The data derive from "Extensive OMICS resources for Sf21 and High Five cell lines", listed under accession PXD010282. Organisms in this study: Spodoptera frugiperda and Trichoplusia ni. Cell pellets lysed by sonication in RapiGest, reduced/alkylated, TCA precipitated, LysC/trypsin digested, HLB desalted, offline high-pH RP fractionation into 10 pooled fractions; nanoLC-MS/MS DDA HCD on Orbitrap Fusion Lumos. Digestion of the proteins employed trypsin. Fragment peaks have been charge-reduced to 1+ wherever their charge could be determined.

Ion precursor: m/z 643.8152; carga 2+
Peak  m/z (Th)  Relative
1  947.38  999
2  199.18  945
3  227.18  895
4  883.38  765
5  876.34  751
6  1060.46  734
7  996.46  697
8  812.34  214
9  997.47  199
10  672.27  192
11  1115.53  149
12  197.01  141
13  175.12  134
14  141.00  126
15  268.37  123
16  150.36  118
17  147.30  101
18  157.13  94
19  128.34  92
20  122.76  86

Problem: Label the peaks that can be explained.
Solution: 175.12 = y1, 672.27 = y5, 876.34 = y7, 947.38 = y8, 1060.46 = y9, 227.18 = b2, 812.34 = y7-CH4SO, 883.38 = y8-CH4SO, 996.46 = y9-CH4SO, 199.18 = a2

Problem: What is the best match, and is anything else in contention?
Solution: LIIAGM(+15.99)SC(+57.02)YSR
Match probability: 0.99
Close rivals: none

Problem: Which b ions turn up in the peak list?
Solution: b2.

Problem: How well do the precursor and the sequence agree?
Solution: Error in ppm: 0.0 (calculated m/z 643.8152).